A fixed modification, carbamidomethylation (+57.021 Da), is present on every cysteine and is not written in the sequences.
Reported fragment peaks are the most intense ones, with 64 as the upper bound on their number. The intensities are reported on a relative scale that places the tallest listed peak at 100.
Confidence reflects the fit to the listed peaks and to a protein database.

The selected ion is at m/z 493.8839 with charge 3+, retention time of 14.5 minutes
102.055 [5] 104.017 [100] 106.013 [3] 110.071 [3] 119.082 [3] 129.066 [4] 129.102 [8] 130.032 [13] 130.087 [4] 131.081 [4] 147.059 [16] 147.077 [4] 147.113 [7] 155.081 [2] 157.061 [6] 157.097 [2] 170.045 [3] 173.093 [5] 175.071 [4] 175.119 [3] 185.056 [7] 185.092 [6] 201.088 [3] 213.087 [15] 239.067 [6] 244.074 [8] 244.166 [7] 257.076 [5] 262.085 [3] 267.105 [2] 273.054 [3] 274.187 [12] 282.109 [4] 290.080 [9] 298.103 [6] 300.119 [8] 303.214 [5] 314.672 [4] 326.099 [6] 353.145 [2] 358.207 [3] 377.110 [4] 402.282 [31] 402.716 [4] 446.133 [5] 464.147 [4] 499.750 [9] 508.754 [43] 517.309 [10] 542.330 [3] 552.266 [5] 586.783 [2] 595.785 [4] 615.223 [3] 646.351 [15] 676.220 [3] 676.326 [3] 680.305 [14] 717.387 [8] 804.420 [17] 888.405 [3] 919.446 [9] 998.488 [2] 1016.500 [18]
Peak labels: no assignments
Sequence: not identified
Measured neutral mass: 1478.630 Da

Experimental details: Organism of origin: Homo sapiens. The sample: strain: 5-8F nasopharyngeal carcinoma cell line; material: cell lysate; health: nasopharyngeal carcinoma; extract: anti-EphA2 co-immunoprecipitate, SDS-PAGE in-gel tryptic digest. Enzyme used for proteolysis: trypsin. Mass spectrometer Q Exactive, fragmentation HCD.